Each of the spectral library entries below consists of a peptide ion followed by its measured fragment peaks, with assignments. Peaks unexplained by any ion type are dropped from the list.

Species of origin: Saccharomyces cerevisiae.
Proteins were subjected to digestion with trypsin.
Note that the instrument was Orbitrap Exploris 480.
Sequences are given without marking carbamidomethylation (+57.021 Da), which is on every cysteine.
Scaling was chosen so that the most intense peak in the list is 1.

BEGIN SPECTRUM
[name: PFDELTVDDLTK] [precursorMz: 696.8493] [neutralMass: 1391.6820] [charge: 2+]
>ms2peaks
120.081 0.212 [F immonium]
129.102 0.172 [y1-H2O]
130.086 0.101 [y1-NH3]
147.113 0.165 [y1]
217.133 1.000 [a2]
245.078 0.072 [int. DE]
245.127 0.233 [b2]
248.161 0.153 [y2]
263.102 0.055 [int. FD]
330.126 0.036 [int. VDD]
360.155 0.380 [b3]
361.246 0.125 [y3]
392.145 0.070 [int. FDE]
431.178 0.119 [int. TVDD]
461.205 0.114 [a4]
476.273 0.207 [y4]
489.197 0.305 [b4]
574.288 0.072 [a5]
591.297 0.230 [y5]
602.283 0.067 [b5]
685.321 0.072 [b6-H2O]
690.368 0.190 [y6]
703.331 0.063 [b6]
791.415 0.541 [y7]
904.506 0.355 [y8]
1032.451 0.088 [b9]
1033.537 0.242 [y9]
1148.566 0.766 [y10]
1277.619 0.072 [y11-H2O]
1295.635 0.440 [y11]
END SPECTRUM
Posterior probability: 0.99

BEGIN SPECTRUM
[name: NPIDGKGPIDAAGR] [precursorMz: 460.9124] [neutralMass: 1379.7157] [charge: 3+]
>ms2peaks
184.108 0.102 [a2]
232.140 0.123 [y2]
303.178 0.244 [y3]
308.162 0.171 [b3-NH3]
325.186 0.073 [b3]
350.190 0.095 [y7++]
374.216 0.557 [y4]
422.897 0.272 [y13+++]
471.263 0.187 [y10++]
489.241 0.941 [y5]
528.774 0.509 [y11++]
585.317 0.233 [y12++]
602.325 0.230 [y6]
699.376 0.364 [y7]
756.398 1.000 [y8]
END SPECTRUM
Posterior probability: 0.99

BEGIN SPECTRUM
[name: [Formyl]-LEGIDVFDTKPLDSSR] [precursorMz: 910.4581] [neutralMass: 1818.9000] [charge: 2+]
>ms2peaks
102.055 0.071 [E immonium]
120.081 0.025 [F immonium]
142.086 0.019 [b1]
143.118 0.046 [int. GI-CO]
171.114 0.051 [int. GI]
175.119 0.080 [y1]
187.109 0.029 [int. DV-CO]
212.140 0.021 [int. TK-H2O]
215.104 0.032 [int. DV]
230.150 0.059 [int. TK]
247.143 0.021 [int. VF]
262.152 0.019 [y2]
271.129 0.373 [b2]
286.141 0.186 [int. GID]
310.141 0.052 [b3-H2O]
328.151 0.984 [b3]
349.184 0.311 [y3]
362.171 0.021 [int. DVF]
364.152 0.023 [int. FDT]
385.210 0.023 [int. GIDV]
413.240 0.125 [a4]
415.181 0.067 [int. EGID]
423.223 0.038 [b4-H2O]
441.234 0.537 [b4]
452.248 0.025 [y8++]
463.219 0.028 [int. VFDT]
464.208 0.076 [y4]
477.196 0.021 [int. DVFD]
492.248 0.025 [int. FDTK]
509.762 0.031 [y9++]
538.251 0.153 [b5-H2O]
556.260 0.287 [b5]
577.294 0.049 [y5]
583.295 0.164 [y10++]
627.334 0.018 [a6]
632.831 0.186 [y11++]
655.333 0.125 [b6]
657.316 0.036 [y6-NH3]
674.346 1.000 [y6]
681.340 0.029 [y12-H2O++]
690.343 0.177 [y12++]
746.881 0.057 [y13++]
775.395 0.184 [y14++]
785.411 0.020 [y7-NH3]
802.439 0.208 [y7]
839.917 0.040 [y15++]
885.482 0.029 [y8-H2O]
901.456 0.168 [prec-H2O++]
903.490 0.637 [y8]
1000.500 0.040 [y9-H2O]
1018.514 0.517 [y9]
1147.580 0.059 [y10-H2O]
1165.586 0.981 [y10]
1264.652 0.262 [y11]
1361.665 0.047 [y12-H2O]
1379.682 0.766 [y12]
1471.734 0.059 [b13]
1492.767 0.032 [y13]
1549.793 0.063 [y14]
END SPECTRUM
Posterior probability: 0.90